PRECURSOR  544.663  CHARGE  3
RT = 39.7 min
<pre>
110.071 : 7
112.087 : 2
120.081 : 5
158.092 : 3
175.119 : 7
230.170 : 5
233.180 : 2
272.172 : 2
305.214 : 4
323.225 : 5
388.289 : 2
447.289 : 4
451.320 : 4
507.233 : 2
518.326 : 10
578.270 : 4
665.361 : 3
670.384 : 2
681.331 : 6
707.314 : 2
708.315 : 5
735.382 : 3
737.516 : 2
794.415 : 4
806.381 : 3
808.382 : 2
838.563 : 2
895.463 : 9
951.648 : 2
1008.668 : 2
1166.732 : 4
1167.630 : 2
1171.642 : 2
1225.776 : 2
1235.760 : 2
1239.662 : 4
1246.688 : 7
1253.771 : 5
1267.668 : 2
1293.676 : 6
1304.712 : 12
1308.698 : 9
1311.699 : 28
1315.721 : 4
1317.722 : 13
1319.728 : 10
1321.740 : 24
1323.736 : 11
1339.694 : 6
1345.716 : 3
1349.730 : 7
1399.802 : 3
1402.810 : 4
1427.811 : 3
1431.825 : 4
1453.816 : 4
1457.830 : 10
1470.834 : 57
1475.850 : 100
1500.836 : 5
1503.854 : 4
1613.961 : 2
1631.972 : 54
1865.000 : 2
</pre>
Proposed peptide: (tmtpro)-K(tmtpro)TLGTGSFGR
Estimated probability: 90%
Modified residues: a TMTpro tag on the N-terminus and a TMTpro tag on K1
Elemental formula: C60[13C]14H124N16[15N]4O20
Monoisotopic mass: 1630.9652 Da
Explained intensity: 22%
Precursor neutral mass: 1630.967 Da
Matched peaks: prec 1631.972 | y(9) 895.463 | y(1) 175.119 | y(7) 681.331 | imm(F) 120.081 | b(7) 1253.771 | b(6) 1166.732 | y(8) 794.415 | tag ion 305.214 | y(1)-NH3 158.092 | b(1) 737.516 | b(2) 838.563 | b(7)-H2O 1235.760 | a(7) 1225.776 | b(3) 951.648 | b(4) 1008.668 | imm(R-NH3) 112.087

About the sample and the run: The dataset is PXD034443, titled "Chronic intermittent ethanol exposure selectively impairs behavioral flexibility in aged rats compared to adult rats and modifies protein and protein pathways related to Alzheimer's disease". The biological source of the sample is Rattus norvegicus. Sample conditions: material: hippocampus; time: young adult (8 weeks old at start); tmt mix: ethanol gavage and water gavage rats; fraction: 19. The enzyme used for digestion was trypsin. Acquired on Q Exactive HF.